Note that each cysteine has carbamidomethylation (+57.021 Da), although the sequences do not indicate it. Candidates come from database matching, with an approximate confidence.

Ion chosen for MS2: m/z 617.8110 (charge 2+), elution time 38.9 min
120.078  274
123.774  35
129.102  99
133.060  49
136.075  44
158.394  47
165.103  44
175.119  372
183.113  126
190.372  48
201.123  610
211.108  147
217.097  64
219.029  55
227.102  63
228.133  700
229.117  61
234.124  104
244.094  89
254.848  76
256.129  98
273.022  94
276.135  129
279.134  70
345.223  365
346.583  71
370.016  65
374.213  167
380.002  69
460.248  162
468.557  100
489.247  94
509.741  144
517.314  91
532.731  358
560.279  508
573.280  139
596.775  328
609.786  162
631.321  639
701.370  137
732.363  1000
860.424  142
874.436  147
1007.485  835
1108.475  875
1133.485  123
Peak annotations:
mz,ion
175.119,y1 +R
374.213,y3 +QA
489.247,y4 +D
560.279,y5 +A
631.321,y6 +A
732.363,y7 +T
860.424,y8 +Q
1007.485,y9 +F
228.133,b2 +IN
211.108,b2-NH3
244.094,int(DQ)
276.135,int(FQ)
120.078,immonium F
Possible sequences:
  INFQTAADQAR - very strong, 99%
Mods: none
Monoisotopic mass: 1233.6102 Da
Explained intensity: 50%
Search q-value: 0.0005
Taxon: Gallus gallus
Residues whose order the peaks leave open: I1-N2, Q9-A10

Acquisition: The study's record names Homo sapiens and Mus musculus. For digestion, trypsin was used. The peptides were measured on Q Exactive.